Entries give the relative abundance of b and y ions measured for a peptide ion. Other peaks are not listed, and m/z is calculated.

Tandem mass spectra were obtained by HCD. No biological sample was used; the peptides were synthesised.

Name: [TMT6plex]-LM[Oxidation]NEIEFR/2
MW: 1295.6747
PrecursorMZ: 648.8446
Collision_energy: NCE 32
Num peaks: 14
175.119 290 y1
322.187 999 y2
343.254 170 b1
451.230 30 y3
490.290 30 b2
564.314 180 y4
604.333 30 b3
693.357 20 y5
733.375 150 b4
807.400 80 y6
846.459 90 b5
954.435 50 y7
975.502 300 b6
1122.570 40 b7

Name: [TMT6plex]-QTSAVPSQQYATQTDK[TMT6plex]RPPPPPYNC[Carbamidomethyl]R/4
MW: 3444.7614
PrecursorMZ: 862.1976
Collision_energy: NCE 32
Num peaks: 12
537.631 818 y11^3+
617.346 454 b4
716.414 999 b5
783.757 272 b17^3+
805.943 272 y11^2+
910.792 363 y21^3+
1028.533 272 y15^2+
1064.052 272 y16^2+
1097.520 545 y9
1145.584 272 y17^2+
1209.613 91 y18^2+
1365.685 182 y21^2+

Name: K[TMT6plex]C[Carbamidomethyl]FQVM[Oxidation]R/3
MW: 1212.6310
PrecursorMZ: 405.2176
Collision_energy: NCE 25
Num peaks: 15
175.119 240 y1
211.115 40 y3^2+
259.652 70 b2^2+
275.144 20 y4^2+
322.154 180 y2
333.186 70 b3^2+
348.679 80 y5^2+
397.215 40 b4^2+
421.223 559 y3
428.694 60 y6^2+
518.296 999 b2
549.281 490 y4
665.364 160 b3
696.350 310 y5
793.423 40 b4

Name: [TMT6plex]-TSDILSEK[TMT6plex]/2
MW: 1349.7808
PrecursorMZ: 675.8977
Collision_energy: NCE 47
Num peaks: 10
376.276 360 y1
418.250 50 b2
505.318 80 y2
533.277 999 b3
592.350 150 y3
646.361 150 b4
705.434 60 y4
759.445 60 b5
818.518 40 y5
846.477 30 b6

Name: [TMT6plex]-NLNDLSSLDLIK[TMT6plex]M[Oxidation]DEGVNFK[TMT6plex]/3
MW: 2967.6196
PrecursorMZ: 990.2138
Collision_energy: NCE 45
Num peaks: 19
344.213 739 b1
376.276 350 y1
457.297 190 b2
523.344 220 y2
571.340 200 b3
637.387 230 y3
686.367 999 b4
736.456 50 y4
793.477 110 y5
799.451 200 b5
886.483 150 b6
922.520 130 y6
973.515 100 b7
1037.547 60 y7
1086.599 50 b8
1166.627 20 b17^2+
1201.626 360 b9
1314.710 80 b10
1427.794 30 b11

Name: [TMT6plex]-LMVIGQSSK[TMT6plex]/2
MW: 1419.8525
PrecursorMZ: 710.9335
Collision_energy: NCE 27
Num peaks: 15
343.254 629 b1
376.276 180 y1
463.308 170 y2
474.295 529 b2
550.340 270 y3
573.363 849 b3
678.398 280 y4
686.447 949 b4
735.420 999 y5
743.469 130 b5
848.504 589 y6
871.527 130 b6
947.572 300 y7
958.559 100 b7
1078.613 320 y8

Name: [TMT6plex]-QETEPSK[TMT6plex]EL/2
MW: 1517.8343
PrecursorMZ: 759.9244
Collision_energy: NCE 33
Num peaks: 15
358.229 420 b1
401.747 10 y5^2+
487.271 480 b2
588.319 190 b3
618.402 80 y3
629.856 330 b7^2+
694.377 749 b8^2+
705.434 50 y4
717.362 889 b4
802.487 999 y5
814.414 30 b5
901.446 70 b6
931.530 120 y6
1032.578 240 y7
1161.620 240 y8